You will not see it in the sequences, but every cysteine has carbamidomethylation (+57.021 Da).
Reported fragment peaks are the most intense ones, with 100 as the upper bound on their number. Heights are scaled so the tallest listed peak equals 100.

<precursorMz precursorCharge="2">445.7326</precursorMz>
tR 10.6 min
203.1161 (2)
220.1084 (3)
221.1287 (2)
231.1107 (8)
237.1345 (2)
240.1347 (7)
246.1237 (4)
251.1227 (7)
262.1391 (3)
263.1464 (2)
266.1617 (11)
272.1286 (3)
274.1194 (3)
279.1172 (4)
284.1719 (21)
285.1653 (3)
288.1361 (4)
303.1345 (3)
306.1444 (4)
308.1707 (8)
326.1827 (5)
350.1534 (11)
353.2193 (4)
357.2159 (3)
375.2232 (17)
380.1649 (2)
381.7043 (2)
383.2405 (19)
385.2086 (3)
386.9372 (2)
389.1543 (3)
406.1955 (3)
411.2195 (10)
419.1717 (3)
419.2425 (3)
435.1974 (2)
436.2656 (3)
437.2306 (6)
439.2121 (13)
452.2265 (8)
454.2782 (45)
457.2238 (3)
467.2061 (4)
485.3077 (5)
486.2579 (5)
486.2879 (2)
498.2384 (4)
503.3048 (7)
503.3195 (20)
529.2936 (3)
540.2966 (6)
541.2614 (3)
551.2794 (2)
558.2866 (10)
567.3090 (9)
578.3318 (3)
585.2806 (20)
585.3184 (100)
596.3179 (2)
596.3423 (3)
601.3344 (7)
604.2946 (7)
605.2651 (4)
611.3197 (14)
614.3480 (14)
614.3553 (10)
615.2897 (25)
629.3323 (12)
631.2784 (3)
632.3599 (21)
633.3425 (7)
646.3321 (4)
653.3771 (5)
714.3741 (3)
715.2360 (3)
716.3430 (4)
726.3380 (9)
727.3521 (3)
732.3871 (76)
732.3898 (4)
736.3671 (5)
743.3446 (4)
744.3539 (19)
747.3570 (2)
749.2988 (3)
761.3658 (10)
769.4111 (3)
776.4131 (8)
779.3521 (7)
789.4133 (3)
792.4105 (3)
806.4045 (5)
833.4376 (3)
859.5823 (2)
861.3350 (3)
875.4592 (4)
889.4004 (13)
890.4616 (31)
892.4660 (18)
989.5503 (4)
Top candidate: GTFMAVHK (very high)
Modified residues: none
Calculated mass: 889.4480 Da
Intensity explained: 44%
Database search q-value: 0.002
Residues the ladder does not order: none
Peaks accounted for: 585.3184 y5 | 732.3871 y6 | 454.2782 y4 | 890.4616 precursor | 284.1719 y2 | 744.3539 b7 | 383.2405 y3 | 439.2121 int MAVH | 350.1534 int FMA | 266.1617 y2-18 | 726.3380 b7-18 | 308.1707 int AVH | 288.1361 b3-18 | 306.1444 b3 | 833.4376 y7 | 436.2656 y4-18 | 419.1717 b4-18 | 380.1649 int TFM

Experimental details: The sample was prepared from Adineta vaga. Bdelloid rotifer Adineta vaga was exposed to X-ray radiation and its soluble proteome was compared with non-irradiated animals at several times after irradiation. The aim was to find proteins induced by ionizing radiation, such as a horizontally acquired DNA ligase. The sample: material: whole animal soluble protein extract. Digestion was done with trypsin. The mass spectrometer was timsTOF Pro.